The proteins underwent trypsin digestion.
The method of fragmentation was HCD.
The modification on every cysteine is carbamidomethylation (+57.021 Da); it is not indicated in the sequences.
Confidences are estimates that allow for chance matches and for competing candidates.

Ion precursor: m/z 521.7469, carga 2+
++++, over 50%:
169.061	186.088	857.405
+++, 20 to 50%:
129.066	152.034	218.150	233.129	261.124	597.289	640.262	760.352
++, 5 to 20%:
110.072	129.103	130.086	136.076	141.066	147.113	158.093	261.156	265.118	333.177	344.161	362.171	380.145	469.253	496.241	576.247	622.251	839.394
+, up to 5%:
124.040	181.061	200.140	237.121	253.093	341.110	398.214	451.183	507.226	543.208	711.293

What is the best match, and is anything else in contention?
{"GQPYTYDAK": 0.99}

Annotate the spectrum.
147.113 → y1
218.150 → y2
333.177 → y3
496.241 → y4
597.289 → y5
760.352 → y6
857.405 → y7
186.088 → b2
129.103 → y1-H2O
130.086 → y1-NH3
200.140 → y2-H2O
839.394 → y7-H2O
169.061 → b2-NH3
158.093 → a2
233.129 → PY-CO internal
261.124 → PY internal
265.118 → YT internal
344.161 → PYT-H2O internal
362.171 → PYT internal
380.145 → TYD internal
451.183 → TYDA internal
543.208 → YTYD internal
640.262 → PYTYD internal
136.076 → imm Y

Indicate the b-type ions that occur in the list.
b2.

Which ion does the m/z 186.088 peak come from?
Ion b2 is the peak at m/z 186.088: the first 2 residues (GQ), charge 1+.